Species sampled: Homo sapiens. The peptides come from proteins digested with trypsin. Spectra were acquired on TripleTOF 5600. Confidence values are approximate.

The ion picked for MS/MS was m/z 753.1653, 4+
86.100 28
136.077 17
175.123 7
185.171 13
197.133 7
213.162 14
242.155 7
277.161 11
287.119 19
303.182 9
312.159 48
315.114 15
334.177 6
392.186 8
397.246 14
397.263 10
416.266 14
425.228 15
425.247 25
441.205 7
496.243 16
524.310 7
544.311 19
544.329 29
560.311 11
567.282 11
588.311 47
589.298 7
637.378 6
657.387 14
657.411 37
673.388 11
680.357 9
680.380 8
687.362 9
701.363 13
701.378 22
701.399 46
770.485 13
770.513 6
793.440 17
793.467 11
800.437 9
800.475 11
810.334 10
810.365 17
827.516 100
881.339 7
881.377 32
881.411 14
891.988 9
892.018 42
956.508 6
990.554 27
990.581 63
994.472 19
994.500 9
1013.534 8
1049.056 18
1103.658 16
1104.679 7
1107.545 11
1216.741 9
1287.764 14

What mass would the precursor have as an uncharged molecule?
By the relation M = (m/z − 1.00728) × 4, M is 3008.632 Da.

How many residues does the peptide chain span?
27 residues in total.

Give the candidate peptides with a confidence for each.
IVPVDIYIPGC[Carbamidomethyl]PPTAEALLYGILQLQR (0.99)

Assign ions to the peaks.
175.12	y1
303.18	y2
416.27	y3
544.33	y4
657.41	y5
770.49	y6
827.52	y7
990.58	y8
1103.66	y9
1216.74	y10
1287.76	y11
892.02	y16(2+)
1049.06	y19(2+)
213.16	b2
524.31	b5
800.48	b7
312.16	internal PVD
315.11	internal PGC[Carbamidomethyl]
334.18	internal LYG
392.19	internal DIY
496.24	internal PPTAE
567.28	internal PPTAEA
588.31	internal PVDIY
86.10	immonium L/I
136.08	immonium Y